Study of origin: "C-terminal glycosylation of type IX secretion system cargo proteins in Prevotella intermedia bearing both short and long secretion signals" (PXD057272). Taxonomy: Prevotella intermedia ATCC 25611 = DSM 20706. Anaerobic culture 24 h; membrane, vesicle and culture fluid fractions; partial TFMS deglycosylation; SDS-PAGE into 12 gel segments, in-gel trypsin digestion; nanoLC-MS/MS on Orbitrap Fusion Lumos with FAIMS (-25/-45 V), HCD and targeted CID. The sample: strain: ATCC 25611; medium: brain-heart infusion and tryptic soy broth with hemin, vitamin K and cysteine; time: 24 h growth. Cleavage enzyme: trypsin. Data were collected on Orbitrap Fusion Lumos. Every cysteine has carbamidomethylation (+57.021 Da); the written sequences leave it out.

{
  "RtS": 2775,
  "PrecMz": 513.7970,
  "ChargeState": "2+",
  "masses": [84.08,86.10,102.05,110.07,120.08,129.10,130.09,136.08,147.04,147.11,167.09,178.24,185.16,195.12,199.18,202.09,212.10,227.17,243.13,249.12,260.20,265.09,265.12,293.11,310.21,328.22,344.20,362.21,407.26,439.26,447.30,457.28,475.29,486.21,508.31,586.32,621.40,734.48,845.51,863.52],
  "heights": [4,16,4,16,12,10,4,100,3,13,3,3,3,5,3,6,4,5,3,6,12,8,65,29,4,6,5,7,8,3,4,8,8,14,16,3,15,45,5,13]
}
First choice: YELLTFIK
Confidence: secure
Modifications: none
Elemental formula: C51H79N9O13
Precursor mass error: -0.3 ppm
Share of listed intensity explained: 84%
Bond coverage: 7 of 7
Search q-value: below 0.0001
Peaks accounted for:
84.08: imm K-NH3
86.10: imm L/I
102.05: imm E
120.08: imm F
129.10: y1-H2O
130.09: y1-NH3
136.08: imm Y
147.11: y1
199.18: internal-LL-CO
227.17: internal-LL
243.13: internal-EL
249.12: internal-TF
260.20: y2
265.12: a2
293.11: b2
310.21: internal-LLT-H2O
328.22: internal-LLT
344.20: internal-LTF-H2O
362.21: internal-LTF
407.26: y3
475.29: internal-LLTF
508.31: y4
621.40: y5
734.48: y6
845.51: y7-H2O
863.52: y7